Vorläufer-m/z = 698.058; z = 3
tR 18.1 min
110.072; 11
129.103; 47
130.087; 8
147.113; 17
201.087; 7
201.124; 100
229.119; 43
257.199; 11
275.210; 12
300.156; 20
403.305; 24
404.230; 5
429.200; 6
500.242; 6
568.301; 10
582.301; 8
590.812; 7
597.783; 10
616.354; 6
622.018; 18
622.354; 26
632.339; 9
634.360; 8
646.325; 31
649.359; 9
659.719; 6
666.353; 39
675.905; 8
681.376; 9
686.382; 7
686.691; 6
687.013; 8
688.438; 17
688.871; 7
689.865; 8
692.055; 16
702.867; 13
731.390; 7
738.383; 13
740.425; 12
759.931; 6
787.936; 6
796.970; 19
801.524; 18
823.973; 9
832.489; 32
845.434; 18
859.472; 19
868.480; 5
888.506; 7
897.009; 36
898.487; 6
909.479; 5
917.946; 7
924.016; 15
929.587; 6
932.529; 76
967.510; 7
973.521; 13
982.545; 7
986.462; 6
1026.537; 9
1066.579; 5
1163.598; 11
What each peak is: [(110.072, "Imm-H"), (129.103, "y1-H2O"), (130.087, "y1-NH3"), (147.113, "y1"), (201.087, "internal AE"), (201.124, "a2"), (229.119, "b2"), (257.199, "y2-H2O"), (275.210, "y2"), (300.156, "b3"), (403.305, "y3"), (429.200, "b4"), (500.242, "b5"), (582.301, "b10++"), (622.018, "y16+++"), (622.354, "y16+++ isotope"), (646.325, "b11++"), (659.719, "y17+++"), (675.905, "y11++"), (688.438, "y6"), (692.055, "precursor-H2O+++"), (702.867, "b12++"), (738.383, "b13++"), (740.425, "y12++"), (796.970, "y13++"), (801.524, "y7"), (823.973, "y14-NH3++"), (832.489, "y14++"), (845.434, "b15++"), (888.506, "y15-NH3++"), (897.009, "y15++"), (909.479, "b16++"), (924.016, "y16-NH3++"), (929.587, "y8"), (932.529, "y16++"), (973.521, "b17++"), (1026.537, "b9"), (1163.598, "b10")]
Ranked matches:
- DIAEALERQHQIAVDKKK 99%
Chemical formula: C90H154N28O29
Intensity explained: 77%
Bonds covered: 15 of 17
Residues the ladder does not order: R8-Q9, V14-D15

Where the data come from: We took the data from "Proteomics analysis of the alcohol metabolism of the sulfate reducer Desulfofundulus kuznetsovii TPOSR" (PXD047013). Material from Desulfofundulus sp. TPOSR was analysed. Conditions of this sample: strain: TPOSR (DSM 110707); genome: GCF_011393055.1; material: cells; treatment: lactate (20 mM) as electron donor; time: mid-exponential phase. Enzymatic digestion was performed using trypsin. Fragmentation was carried out by HCD, with Orbitrap Exploris 480 as the instrument.